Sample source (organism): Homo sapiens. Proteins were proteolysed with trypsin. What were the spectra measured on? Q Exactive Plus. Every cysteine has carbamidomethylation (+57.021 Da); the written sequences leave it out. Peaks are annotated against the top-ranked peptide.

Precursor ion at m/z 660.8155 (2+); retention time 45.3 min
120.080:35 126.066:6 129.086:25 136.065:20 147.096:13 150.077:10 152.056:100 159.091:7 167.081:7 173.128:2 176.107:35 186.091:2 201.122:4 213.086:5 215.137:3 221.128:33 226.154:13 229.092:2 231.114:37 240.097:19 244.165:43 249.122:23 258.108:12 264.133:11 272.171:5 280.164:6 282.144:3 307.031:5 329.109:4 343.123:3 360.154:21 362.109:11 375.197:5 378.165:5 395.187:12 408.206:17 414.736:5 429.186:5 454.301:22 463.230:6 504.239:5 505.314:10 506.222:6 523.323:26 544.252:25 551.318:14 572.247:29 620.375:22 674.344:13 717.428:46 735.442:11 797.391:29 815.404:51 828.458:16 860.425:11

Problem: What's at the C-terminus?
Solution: The residue is lysine (K).

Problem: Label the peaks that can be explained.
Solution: y2 = 244.165 | y4 = 454.301 | y7 = 815.404 | y7^2 = 408.206 | b2 = 249.122 | b3 = 378.165 | b4 = 506.222 | y2-H2O = 226.154 | y5-H3PO4 = 523.323 | y6-H3PO4 = 620.375 | y7-H3PO4 = 717.428 | y7-H2O = 797.391 | y8-H2O^2 = 463.230 | b2-H2O = 231.114 | b3-H2O = 360.154 | a2 = 221.128 | internal EQ-H2O = 240.097 | internal EQ = 258.108 | internal PPS(+79.97) = 362.109 | internal PPS(+79.97)PL = 572.247 | immonium F = 120.080

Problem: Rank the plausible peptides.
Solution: FTEQPPS(+79.97)PLPK [confident, 99%]

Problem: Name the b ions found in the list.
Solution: b2, b3 and b4.

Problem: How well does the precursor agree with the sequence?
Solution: The theoretical m/z is 660.8154, which gives an error of +0.1 ppm.

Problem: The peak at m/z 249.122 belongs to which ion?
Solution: m/z 249.122 is due to b2, that is, the first 2 residues (FT), charge 1+.

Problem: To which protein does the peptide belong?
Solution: Transmembrane protein 131 (TMEM131, Q92545), residues 1369 to 1379.